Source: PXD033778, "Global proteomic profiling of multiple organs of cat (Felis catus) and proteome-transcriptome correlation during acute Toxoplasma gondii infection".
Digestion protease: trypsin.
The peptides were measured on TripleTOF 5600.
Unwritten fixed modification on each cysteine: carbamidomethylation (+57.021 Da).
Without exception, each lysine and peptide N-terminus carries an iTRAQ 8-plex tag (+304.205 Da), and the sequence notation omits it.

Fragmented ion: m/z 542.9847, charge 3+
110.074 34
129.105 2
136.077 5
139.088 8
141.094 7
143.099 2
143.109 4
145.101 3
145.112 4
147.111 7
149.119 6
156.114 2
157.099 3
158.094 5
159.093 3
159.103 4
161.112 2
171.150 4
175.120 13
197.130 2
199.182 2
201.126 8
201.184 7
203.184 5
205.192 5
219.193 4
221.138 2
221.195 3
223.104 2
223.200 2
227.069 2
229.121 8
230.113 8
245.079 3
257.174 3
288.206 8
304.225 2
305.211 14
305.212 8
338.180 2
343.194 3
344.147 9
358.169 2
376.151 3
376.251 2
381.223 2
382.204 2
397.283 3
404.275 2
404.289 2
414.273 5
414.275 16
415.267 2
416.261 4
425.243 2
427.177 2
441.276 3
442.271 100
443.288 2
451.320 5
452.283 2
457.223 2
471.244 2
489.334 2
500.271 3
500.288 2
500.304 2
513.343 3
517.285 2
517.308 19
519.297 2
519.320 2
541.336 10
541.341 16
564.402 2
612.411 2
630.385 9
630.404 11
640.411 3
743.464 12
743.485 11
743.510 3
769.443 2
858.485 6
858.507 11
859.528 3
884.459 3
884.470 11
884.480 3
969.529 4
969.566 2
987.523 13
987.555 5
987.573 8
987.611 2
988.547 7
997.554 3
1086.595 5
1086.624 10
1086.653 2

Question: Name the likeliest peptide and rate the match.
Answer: HVVEDLITQIR
Confidence: firm

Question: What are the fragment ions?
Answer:
110.074: immonium H
158.094: y1-NH3
175.120: y1
201.126: internal-VE-CO
227.069: internal-ED-H2O
229.121: internal-VE
230.113: internal-TQ
245.079: internal-ED
288.206: y2
305.212: intact tag
344.147: internal-VED
414.275: a1
416.261: y3
442.271: b1
471.244: internal-EDLI
500.288: y4-NH3
513.343: a2
517.308: y4
541.341: b2
612.411: a3
630.385: y5
640.411: b3
743.485: y6
769.443: b4
858.507: y7
884.480: b5
969.529: y8-H2O
969.566: a6
987.555: y8
997.554: b6
1086.624: y9

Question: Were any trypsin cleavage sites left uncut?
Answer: None were missed.

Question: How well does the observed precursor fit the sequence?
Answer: The computed m/z is 542.9875; the error is therefore -5.2 ppm.

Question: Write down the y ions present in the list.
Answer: y1, y2, y3, y4, y5, y6, y7, y8 and y9.

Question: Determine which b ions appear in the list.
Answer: b1, b2, b3, b4, b5 and b6.